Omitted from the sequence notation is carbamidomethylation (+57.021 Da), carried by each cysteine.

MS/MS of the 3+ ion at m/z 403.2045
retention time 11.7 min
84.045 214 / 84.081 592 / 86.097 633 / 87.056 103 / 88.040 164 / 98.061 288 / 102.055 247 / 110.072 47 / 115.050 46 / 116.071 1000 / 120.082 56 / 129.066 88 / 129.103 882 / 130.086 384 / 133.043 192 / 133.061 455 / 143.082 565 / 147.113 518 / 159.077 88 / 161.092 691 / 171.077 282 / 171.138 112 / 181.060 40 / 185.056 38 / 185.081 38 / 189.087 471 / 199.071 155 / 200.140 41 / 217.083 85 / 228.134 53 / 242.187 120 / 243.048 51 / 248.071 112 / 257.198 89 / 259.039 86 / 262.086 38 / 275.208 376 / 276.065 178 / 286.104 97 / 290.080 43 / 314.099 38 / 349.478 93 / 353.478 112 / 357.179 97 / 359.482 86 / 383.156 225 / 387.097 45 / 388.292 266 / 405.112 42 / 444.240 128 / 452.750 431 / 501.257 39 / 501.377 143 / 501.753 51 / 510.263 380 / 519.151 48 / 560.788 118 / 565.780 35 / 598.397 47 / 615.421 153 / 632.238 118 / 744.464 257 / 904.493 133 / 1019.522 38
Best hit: STDCENLLKK - 99%
Molecular formula: C49H86N14O19S | Precursor mass error: +0.2 ppm | Explained intensity: 71% | Cleavages seen: 9 of 9 | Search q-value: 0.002 | Neutral mass: 1206.592 Da | Peptide ends: one end was not made by the enzyme | Order not shown by the fragments: none
Fragment ions:
E-18 immonium	84.045
K-17 immonium	84.081
L/I immonium	86.097
N immonium	87.056
D immonium	88.040
E immonium	102.055
y1-18	129.103
y1-17	130.086
C(cam) immonium	133.043
y1	147.113
a2	161.092
b2-18	171.077
b2	189.087
internal TD-18	199.071
internal NL-28	200.140
internal TD	217.083
internal NL	228.134
internal LK	242.187
internal DC-28	248.071
y2-18	257.198
internal CE-28	262.086
y2	275.208
internal DC	276.065
b3-18	286.104
internal CE	290.080
internal ENL	357.179
internal DCE-18	387.097
y3	388.292
internal DCE	405.112
y7-17(2+)	444.240
y7(2+)	452.750
y8-18(2+)	501.257
y4	501.377
y8-17(2+)	501.753
y8(2+)	510.263
internal DCEN	519.151
y9(2+)	560.788
y5-17	598.397
y5	615.421
y6	744.464
y7	904.493
y8	1019.522

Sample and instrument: Sample origin: Homo sapiens. Proteolysis was carried out with trypsin. Spectra were acquired by HCD fragmentation; the instrument was Q Exactive HF.